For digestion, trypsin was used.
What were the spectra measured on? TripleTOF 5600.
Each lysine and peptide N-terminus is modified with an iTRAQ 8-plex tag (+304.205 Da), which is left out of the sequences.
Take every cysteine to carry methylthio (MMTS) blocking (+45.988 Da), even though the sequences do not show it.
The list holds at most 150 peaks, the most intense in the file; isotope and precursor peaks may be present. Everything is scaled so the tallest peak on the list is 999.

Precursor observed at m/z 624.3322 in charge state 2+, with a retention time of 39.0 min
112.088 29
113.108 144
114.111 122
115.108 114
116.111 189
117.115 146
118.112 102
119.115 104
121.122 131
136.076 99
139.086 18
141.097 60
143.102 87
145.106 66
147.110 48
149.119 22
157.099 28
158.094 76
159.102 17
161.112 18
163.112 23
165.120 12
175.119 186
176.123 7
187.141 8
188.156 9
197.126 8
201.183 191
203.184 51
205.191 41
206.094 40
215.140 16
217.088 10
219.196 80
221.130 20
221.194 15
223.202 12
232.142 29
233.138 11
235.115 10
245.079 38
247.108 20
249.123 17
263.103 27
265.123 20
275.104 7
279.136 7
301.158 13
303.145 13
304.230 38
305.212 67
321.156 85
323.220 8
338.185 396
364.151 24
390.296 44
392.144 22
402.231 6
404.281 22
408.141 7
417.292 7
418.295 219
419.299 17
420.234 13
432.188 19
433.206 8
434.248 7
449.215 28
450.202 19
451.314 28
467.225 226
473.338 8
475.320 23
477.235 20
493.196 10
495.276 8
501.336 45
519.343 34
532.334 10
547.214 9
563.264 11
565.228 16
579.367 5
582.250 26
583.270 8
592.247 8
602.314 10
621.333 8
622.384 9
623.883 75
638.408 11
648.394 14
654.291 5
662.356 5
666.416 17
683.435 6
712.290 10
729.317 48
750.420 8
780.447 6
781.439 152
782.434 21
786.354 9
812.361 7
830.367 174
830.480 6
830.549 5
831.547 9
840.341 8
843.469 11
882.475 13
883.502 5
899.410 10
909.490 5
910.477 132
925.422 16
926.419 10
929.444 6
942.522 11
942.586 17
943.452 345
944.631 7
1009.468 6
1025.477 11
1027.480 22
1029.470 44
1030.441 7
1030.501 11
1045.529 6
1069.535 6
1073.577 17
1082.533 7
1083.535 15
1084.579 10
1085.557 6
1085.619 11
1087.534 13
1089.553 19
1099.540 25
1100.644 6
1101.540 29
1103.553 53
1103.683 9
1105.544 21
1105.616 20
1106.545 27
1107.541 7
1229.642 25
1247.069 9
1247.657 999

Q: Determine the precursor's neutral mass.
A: Computed: 1246.650 Da. Method: (m/z − 1.00728) × 2.

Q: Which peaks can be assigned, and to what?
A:
| m/z | ion |
|---|---|
| 112.088 | Imm-R-NH3 |
| 113.108 | reporter ion |
| 114.111 | reporter ion |
| 115.108 | reporter ion |
| 116.111 | reporter ion |
| 117.115 | reporter ion |
| 118.112 | reporter ion |
| 119.115 | reporter ion |
| 121.122 | reporter ion |
| 136.076 | Imm-Y |
| 158.094 | y1-NH3 |
| 175.119 | y1 |
| 176.123 | y1 isotope |
| 305.212 | cleaved tag |
| 321.156 | y2-NH3 |
| 338.185 | y2 |
| 364.151 | TFD internal |
| 390.296 | a1 |
| 392.144 | FDE internal |
| 408.141 | DEY internal |
| 418.295 | b1 |
| 419.299 | b1 isotope |
| 449.215 | y3-H2O |
| 450.202 | y3-NH3 |
| 467.225 | y3 |
| 501.336 | b2-H2O |
| 519.343 | b2 |
| 565.228 | y4-NH3 |
| 582.250 | y4 |
| 638.408 | a3 |
| 648.394 | b3-H2O |
| 666.416 | b3 |
| 712.290 | y5-NH3 |
| 729.317 | y5 |
| 781.439 | b4 |
| 812.361 | y6-H2O |
| 830.367 | y6 |
| 910.477 | b5 |
| 1247.657 | parent |

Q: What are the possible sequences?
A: LTFDEYR
Match confidence: almost certain

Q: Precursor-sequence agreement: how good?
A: Calculated m/z: 624.3323; error: -0.2 ppm.

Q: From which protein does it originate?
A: Annexin A3 (ANXA3, P12429), residues 211 to 217.